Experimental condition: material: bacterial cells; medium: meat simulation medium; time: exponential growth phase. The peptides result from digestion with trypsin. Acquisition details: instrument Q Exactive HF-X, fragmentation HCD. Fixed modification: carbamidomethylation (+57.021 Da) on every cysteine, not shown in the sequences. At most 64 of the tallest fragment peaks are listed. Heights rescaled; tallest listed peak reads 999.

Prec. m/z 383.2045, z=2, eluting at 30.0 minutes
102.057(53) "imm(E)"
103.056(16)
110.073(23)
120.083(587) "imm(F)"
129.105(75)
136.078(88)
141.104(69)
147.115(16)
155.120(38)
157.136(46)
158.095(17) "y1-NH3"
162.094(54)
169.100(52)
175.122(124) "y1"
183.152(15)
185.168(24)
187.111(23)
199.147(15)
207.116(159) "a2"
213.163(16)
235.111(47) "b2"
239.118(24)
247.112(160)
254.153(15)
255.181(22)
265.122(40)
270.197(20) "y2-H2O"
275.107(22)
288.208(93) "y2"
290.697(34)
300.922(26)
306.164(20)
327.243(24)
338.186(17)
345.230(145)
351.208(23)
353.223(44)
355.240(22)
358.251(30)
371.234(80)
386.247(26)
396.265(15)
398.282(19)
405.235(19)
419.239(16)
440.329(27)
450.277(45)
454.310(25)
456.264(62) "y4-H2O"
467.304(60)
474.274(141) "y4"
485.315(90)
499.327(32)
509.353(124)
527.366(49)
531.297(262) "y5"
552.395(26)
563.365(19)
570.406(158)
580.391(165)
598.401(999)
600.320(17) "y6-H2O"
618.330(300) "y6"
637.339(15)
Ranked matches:
* FSGGEIR: 98%
PTMs: none; Formula: C33H52N10O11; Calculated monoisotopic mass: 764.3817 Da; Mass error: +16.6 ppm; Matched intensity: 37%; Measured neutral mass: 764.394 Da